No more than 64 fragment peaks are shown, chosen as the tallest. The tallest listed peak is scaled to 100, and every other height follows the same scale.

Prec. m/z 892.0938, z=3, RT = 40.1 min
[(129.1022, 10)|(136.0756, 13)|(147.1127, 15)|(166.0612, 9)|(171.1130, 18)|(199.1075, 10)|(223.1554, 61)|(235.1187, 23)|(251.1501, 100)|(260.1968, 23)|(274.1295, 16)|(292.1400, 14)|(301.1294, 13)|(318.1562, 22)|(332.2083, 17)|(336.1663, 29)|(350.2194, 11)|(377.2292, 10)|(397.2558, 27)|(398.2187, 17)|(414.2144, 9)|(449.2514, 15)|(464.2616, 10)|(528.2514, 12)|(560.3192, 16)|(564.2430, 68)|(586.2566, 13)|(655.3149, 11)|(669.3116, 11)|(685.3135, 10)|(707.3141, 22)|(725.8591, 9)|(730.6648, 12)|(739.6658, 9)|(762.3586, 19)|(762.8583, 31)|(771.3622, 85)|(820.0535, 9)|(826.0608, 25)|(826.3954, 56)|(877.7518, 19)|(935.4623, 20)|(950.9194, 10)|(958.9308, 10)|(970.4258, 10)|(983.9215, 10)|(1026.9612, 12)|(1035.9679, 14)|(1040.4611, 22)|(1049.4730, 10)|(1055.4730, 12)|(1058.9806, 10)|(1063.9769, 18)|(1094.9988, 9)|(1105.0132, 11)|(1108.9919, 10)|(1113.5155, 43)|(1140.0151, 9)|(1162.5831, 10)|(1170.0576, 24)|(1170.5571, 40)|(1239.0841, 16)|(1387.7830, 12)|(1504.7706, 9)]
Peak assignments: y(1) +K at 147.1127, y(2) +I at 260.1968, y(3) +H at 397.2558, y(4) +Y at 560.3192, y(9) at 1162.5831, y(17)(2+) at 1063.9769, y(18)(2+) +V at 1113.5155, y(19)(2+) +L at 1170.0576, y(20)(3+) +H at 826.0608, b(2) +TP at 199.1075, b(3) +H at 336.1663, b(4) +L at 449.2514, b(10)(2+) at 586.2566, y(1)-H2O at 129.1022, y(17)-NH3(2+) at 1055.4730, b(3)-H2O at 318.1562, b(18)-NH3(2+) at 1049.4730, a(2) at 171.1130, internal-HLV at 350.2194, internal-LYH at 414.2144, internal-HLVN at 464.2616, Y immonium at 136.0756, y(20)(3+)+i at 826.3954, y(19)(2+)+i at 1170.5571
Likeliest peptide: TPHLVNLNEDPLMSEC[Carbamidomethyl]LLYHIK with a calcium ion in place of two protons (+37.947 Da) (unlocalised)
Assignment confidence: tentative, 40%
Alternative assignments: another sequence or form - tentative, 60%

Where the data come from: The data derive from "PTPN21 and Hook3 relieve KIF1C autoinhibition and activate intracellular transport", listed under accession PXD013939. The sample material stems from Homo sapiens. Conditions of this sample: material: purified recombinant KIF1C-GFP; treatment: none (KIF1C alone); salt: 150 mM NaCl. Protease: trypsin. The mass spectrometer used for acquisition was Orbitrap Fusion.